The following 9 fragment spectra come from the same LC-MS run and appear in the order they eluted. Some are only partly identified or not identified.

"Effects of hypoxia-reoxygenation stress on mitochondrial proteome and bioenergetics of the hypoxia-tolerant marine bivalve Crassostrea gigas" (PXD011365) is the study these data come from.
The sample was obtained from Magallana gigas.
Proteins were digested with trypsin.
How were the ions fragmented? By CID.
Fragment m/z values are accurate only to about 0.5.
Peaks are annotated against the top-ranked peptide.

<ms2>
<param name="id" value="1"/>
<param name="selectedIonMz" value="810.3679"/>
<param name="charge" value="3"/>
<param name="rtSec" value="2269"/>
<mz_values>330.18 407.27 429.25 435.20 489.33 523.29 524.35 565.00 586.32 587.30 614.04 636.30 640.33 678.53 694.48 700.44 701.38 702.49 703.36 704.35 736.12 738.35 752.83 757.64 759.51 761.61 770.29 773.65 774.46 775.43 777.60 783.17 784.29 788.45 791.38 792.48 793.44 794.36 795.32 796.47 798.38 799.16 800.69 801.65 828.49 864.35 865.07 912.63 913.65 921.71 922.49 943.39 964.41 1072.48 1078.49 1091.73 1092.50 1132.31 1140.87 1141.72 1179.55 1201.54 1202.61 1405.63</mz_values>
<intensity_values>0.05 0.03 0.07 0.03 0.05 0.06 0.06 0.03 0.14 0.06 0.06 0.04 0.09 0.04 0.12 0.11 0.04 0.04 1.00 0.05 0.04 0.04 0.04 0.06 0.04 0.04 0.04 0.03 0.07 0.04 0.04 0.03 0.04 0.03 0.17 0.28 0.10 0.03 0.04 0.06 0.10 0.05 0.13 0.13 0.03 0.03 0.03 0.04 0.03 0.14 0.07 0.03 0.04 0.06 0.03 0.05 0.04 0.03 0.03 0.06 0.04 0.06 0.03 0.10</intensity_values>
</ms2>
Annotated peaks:
y4: 489.33
y6 +NP: 700.44
y7 +Q: 828.49
y9 +DE: 1072.48
y10 +E: 1201.54
b7: 770.29
b11 2+: 614.04
b12 2+ +E: 678.53
b14 2+ +DE: 800.69
b14-H2O 2+: 791.38
y5 or b5: 586.32
y16 2+ or b16 2+: 921.71
y6 isotope: 701.38
y10 isotope: 1202.61
Leading candidate: VDEKNPSNENVEDEQNPNEVK at M+2 (45%); or VDEKN[Deamidated]PSNENVEDEQNPNEVK at M+1 (20%); or VDEKNPSN[Deamidated]ENVEDEQNPNEVK at M+1 (15%); or VDEKNPSNEN[Deamidated]VEDEQNPNEVK at M+1 (15%)

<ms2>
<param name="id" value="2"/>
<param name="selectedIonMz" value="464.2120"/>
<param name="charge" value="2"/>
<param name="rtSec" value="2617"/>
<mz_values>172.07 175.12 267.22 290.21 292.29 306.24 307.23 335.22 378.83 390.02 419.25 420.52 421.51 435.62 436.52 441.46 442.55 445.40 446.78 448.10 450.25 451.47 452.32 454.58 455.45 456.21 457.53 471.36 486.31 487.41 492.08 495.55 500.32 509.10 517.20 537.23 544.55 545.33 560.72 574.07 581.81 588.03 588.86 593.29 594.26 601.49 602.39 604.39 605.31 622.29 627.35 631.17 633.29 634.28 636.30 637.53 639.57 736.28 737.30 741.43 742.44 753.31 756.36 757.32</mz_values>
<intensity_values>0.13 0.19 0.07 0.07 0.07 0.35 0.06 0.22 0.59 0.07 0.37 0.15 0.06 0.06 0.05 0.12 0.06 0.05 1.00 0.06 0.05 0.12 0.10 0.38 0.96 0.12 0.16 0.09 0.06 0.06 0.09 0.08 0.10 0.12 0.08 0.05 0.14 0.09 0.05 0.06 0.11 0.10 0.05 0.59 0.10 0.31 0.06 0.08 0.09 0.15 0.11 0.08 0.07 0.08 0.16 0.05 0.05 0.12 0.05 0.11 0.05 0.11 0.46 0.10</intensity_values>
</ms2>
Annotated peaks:
y1 +R: 175.12
y2 +M: 306.24
y3 +I: 419.25
y4 +C[Propionamide]: 593.29
y5 +Y: 756.36
y5 2+: 378.83
b2 +GN: 172.07
b3 +Y: 335.22
b4 +C[Propionamide]: 509.10
b5 +I: 622.29
b6 +M: 753.31
b4-NH3: 492.08
b5-H2O: 604.39
b5-NH3: 605.31
b6-NH3: 736.28
precursor-H2O 2+: 455.45
y4 isotope: 594.26
b6-NH3 isotope: 737.30
y5 isotope: 757.32
Leading candidate: GNYC[Propionamide]IMR (90%)

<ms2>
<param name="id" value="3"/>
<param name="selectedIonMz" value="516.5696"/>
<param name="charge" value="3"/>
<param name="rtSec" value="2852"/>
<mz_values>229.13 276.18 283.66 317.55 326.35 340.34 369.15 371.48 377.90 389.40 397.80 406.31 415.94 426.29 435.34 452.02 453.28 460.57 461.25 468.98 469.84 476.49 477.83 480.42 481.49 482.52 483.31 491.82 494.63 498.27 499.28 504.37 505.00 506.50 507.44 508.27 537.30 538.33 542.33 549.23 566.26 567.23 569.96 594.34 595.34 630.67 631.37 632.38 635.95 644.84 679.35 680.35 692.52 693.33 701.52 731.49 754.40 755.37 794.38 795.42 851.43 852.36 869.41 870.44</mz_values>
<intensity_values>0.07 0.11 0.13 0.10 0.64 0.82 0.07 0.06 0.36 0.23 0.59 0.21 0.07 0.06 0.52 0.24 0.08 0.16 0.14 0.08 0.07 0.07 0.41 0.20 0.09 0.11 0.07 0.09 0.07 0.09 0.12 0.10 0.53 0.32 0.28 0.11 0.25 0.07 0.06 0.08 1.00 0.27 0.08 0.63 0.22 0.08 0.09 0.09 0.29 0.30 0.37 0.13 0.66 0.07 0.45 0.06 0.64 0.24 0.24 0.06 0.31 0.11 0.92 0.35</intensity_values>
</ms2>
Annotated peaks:
y4: 480.42
y5 +G: 537.30
y6 +G: 594.34
y7 +C[Carbamidomethyl]: 754.40
y7 2+: 377.90
y8 +D: 869.41
y8 2+: 435.34
y9 2+ +I: 491.82
b4: 566.26
b4 2+: 283.66
b5 +I: 679.35
b5 2+: 340.34
b6 +D: 794.38
b6 2+: 397.80
b7 2+ +C[Carbamidomethyl]: 477.83
b8 2+ +G: 506.50
b11 2+ +GGY: 644.84
b12 2+ +I: 701.52
y3-NH3: 406.31
y8-H2O 2+: 426.29
b11-H2O 2+: 635.95
b4-NH3 or y10 2+: 549.23
y5 isotope: 538.33
b4 isotope: 567.23
y6 isotope: 595.34
b5 isotope: 680.35
y7 isotope: 755.37
b6 isotope: 795.42
y8 isotope: 870.44
Leading candidate: [Carbamidomethyl]-HEQNIDC[Carbamidomethyl]GGGYIK (55%); or H[Carbamidomethyl]EQNIDC[Carbamidomethyl]GGGYIK (10%)

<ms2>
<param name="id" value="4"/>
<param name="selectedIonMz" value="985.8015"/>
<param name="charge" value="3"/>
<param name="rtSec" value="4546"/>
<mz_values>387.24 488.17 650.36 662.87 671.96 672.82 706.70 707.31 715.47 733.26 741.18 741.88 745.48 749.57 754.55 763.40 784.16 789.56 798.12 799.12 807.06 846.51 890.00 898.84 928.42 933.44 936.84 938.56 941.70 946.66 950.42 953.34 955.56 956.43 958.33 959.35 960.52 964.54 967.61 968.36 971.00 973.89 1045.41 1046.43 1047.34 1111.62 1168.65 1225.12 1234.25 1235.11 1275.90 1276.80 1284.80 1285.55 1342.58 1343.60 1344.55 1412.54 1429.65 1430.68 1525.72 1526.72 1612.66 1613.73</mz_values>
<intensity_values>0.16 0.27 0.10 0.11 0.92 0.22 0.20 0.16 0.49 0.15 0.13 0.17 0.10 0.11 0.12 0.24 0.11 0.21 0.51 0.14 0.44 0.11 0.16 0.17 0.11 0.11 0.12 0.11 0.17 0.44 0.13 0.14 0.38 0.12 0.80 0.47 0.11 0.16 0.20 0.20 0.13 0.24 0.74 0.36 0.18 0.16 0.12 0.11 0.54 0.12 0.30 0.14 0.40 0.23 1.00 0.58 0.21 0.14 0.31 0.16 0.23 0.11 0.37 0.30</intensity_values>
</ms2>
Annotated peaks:
y3 +PDR: 387.24
y4 +T: 488.17
y6 +NM: 733.26
y8 +PQ: 958.33
y9 +S: 1045.41
y12 +PSL: 1342.58
y12 2+: 671.96
y13 +S: 1429.65
y13 2+: 715.47
y17 2+: 936.84
b14 2+: 706.70
b16 +LS: 1612.66
b16 2+: 807.06
b18 2+ +PS: 898.84
b19 2+ +L: 955.56
b22 2+ +SPQ: 1111.62
b23 2+ +N: 1168.65
b24 2+ +M: 1234.25
b25 2+ +T: 1284.80
b17-H2O 2+: 846.51
b18-H2O 2+: 890.00
b24-H2O 2+: 1225.12
b15 or y14-NH3: 1525.72
y8 isotope: 959.35
y9 isotope: 1046.43
y12 isotope: 1343.60
y13 isotope: 1430.68
b16 isotope: 1613.73
Leading candidate: IPVHSDSGSTTQSDLSPSLSPQNMTPDR at M+1 (90%)

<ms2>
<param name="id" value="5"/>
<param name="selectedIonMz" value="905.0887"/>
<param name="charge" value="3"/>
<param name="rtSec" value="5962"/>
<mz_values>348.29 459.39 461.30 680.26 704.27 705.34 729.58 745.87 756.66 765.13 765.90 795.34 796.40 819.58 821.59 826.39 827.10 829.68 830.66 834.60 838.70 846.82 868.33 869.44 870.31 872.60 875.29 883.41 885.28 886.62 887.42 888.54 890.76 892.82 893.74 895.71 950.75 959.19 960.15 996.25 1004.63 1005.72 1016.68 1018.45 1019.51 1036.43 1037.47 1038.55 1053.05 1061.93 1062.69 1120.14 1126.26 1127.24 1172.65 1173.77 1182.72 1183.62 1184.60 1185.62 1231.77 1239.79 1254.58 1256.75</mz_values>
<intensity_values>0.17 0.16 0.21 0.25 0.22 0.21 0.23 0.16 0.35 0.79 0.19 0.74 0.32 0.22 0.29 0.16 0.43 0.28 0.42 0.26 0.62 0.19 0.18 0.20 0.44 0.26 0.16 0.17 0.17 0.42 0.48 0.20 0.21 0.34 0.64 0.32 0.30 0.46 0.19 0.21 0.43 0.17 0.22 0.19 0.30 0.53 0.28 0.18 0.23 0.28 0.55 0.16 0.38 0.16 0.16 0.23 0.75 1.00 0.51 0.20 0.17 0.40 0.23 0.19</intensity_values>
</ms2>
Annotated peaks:
y6: 680.26
y7 +D: 795.34
y9 +QI: 1036.43
y10 +F: 1183.62
y11 +A: 1254.58
y15 2+: 834.60
y18 2+ +PNE: 1004.63
y19 2+ +D: 1061.93
y20 2+ +K: 1126.26
y21 2+ +L: 1182.72
b3 +SFI: 348.29
b4 +L: 461.30
b6 +KD: 704.27
b10: 1172.65
b13 2+ +GNN: 729.58
b14 2+ +A: 765.13
b15 2+ +F: 838.70
b17 2+ +QI: 959.19
b18 2+ +D: 1016.68
b22 2+: 1239.79
y9-H2O: 1018.45
y9-NH3: 1019.51
b15-H2O 2+: 829.68
y7 isotope: 796.40
y9 isotope: 1037.47
y10 isotope: 1184.60
Leading candidate: SFILKDPNEQGNNAFQIDDESDSK at M+2 (98%)

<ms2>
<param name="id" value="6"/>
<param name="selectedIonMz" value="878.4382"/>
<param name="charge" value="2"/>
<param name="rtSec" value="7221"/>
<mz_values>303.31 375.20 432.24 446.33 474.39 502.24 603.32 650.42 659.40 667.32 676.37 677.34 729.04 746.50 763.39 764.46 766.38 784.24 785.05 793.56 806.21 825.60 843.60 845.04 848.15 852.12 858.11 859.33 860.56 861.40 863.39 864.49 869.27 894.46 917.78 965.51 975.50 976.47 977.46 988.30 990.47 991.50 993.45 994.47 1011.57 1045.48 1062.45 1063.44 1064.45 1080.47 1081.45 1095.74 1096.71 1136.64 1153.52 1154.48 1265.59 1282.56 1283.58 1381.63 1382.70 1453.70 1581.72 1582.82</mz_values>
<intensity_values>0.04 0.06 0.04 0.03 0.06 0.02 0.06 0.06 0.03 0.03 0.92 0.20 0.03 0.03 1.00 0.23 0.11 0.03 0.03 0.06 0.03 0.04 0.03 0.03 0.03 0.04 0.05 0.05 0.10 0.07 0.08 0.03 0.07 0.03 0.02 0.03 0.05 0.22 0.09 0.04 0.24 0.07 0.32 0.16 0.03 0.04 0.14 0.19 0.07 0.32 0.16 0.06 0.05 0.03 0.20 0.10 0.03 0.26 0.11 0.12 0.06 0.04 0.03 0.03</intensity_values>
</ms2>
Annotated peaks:
y3 +EQR: 432.24
y5 +PF: 676.37
y6 +S: 763.39
y8 +NL: 990.47
y9 +Y: 1153.52
y10 +E: 1282.56
y11 +V: 1381.63
y13 2+ +GF: 793.56
b4: 375.20
b6 +VE: 603.32
b7 +Y: 766.38
b9 +NL: 993.45
b10 +S: 1080.47
b13 +PFE: 1453.70
b14 +Q: 1581.72
y7-NH3: 859.33
y10-NH3: 1265.59
b8-NH3: 863.39
b9-H2O: 975.50
b9-NH3: 976.47
b10-H2O: 1062.45
b10-NH3: 1063.44
a5: 446.33
a9: 965.51
y5 isotope: 677.34
y6 isotope: 764.46
b8-NH3 isotope: 864.49
b9-NH3 isotope: 977.46
y8 isotope: 991.50
b9 isotope: 994.47
b10-NH3 isotope: 1064.45
b10 isotope: 1081.45
y9 isotope: 1154.48
y10 isotope: 1283.58
y11 isotope: 1382.70
b14 isotope: 1582.82
Leading candidate: AVGFVEYNLSPFEQR (99%)

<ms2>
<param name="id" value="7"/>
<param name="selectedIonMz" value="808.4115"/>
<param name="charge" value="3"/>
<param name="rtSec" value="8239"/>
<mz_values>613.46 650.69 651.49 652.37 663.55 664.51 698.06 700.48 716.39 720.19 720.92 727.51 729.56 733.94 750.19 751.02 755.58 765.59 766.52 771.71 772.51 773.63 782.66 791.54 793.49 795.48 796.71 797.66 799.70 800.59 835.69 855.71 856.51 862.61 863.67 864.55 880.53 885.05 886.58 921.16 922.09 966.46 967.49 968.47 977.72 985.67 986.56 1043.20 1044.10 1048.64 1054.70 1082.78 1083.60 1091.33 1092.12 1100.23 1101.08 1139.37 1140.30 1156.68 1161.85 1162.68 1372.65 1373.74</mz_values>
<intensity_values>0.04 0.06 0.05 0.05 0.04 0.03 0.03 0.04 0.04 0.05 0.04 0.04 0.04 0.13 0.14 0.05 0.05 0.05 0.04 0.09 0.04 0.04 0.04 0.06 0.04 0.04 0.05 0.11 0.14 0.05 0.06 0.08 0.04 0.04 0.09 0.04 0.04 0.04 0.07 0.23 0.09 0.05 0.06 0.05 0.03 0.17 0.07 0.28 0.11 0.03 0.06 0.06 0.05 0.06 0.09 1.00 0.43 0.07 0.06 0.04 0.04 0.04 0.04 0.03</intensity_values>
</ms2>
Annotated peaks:
y15 2+: 771.71
b7: 880.53
Leading candidate: LQPHEFQGGTFTISNLGMFGIK at M+1 (45%); or LQPHEFQGGTFTISN[Deamidated]LGMFGIK (5%)

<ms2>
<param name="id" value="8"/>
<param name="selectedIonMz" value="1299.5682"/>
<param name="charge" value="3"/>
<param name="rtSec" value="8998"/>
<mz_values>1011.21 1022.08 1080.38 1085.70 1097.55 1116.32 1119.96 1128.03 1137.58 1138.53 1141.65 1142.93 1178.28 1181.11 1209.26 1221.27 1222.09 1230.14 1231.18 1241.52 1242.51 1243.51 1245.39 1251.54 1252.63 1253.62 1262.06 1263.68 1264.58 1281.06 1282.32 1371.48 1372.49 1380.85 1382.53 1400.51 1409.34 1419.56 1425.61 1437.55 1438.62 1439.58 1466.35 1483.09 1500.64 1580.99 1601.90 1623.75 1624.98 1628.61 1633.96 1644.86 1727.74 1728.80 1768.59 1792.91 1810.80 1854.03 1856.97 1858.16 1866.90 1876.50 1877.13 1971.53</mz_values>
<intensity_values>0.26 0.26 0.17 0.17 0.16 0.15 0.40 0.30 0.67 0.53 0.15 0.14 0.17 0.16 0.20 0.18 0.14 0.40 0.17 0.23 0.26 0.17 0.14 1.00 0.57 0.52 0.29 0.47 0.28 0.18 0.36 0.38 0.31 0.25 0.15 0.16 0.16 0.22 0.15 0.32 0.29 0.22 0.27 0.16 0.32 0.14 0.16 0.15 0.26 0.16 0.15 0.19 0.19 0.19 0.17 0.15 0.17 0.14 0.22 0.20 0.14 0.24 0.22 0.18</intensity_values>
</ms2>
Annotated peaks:
y9: 1080.38
y10 +G: 1137.58
y11 +N: 1251.54
y13 +SV: 1437.55
y15 +GE: 1623.75
y21 2+: 1141.65
y25 2+: 1400.51
b11: 1371.48
b12 +E: 1500.64
b14 +NL: 1727.74
b17 2+ +EGE: 1022.08
b21 2+: 1230.14
b31 2+: 1768.59
y13-H2O: 1419.56
b19-H2O 2+: 1128.03
y10 isotope: 1138.53
y11 isotope: 1252.63
b11 isotope: 1372.49
y13 isotope: 1438.62
b14 isotope: 1728.80
Leading candidate: HNPTEEMQEFQENLEGETEGESVNGPNEMTFTLK at M+1 (50%); or HNPTEEMQEFQENLEGETEGESVN[Deamidated]GPNEMTFTLK (30%); or HNPTEEMQEFQEN[Deamidated]LEGETEGESVNGPNEMTFTLK (5%)

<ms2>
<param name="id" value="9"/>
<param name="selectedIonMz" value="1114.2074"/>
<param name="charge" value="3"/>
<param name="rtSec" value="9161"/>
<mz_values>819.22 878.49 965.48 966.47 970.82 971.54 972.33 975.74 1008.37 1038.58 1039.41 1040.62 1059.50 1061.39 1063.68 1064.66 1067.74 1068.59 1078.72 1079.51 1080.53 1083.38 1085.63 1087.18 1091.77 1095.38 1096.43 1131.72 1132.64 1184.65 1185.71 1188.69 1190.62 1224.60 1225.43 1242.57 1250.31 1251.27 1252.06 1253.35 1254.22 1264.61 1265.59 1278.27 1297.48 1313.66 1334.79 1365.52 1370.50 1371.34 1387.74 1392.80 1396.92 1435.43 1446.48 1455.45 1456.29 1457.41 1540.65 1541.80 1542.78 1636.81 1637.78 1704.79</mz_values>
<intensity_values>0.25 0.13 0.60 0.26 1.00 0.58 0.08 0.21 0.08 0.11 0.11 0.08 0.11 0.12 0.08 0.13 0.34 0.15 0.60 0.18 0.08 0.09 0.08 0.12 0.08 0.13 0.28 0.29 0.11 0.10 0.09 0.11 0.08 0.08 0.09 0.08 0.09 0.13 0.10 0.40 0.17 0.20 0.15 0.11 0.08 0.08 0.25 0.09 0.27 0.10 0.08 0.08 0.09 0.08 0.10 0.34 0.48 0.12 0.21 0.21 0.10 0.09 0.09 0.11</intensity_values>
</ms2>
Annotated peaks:
y7: 878.49
y8 +S: 965.48
y9 +I: 1078.72
y10 +W: 1264.61
y11 +Q: 1392.80
y13 +PF: 1636.81
y16 2+ +PSE: 975.74
y18 2+ +PS: 1067.74
y19 2+ +K: 1131.72
y20 2+ +W: 1224.60
y21 2+ +G: 1253.35
y22 2+ +Y: 1334.79
b16: 1704.79
b19 2+ +PFQ: 1039.41
b21 2+ +WI: 1188.69
b23 2+ +SY: 1313.66
b11-NH3: 1190.62
y13 2+ or b8-NH3: 819.22
y23 2+ or b24 2+: 1370.50
y8 isotope: 966.47
y10 isotope: 1265.59
y13 isotope: 1637.78
Leading candidate: VSNN[Deamidated]GEAYGWKPSPSEPFQWISYNDVLVR (70%); or VSN[Deamidated]NGEAYGWKPSPSEPFQWISYNDVLVR (15%); or VSNNGEAYGWKPSPSEPFQWISYNDVLVR at M+1 (5%)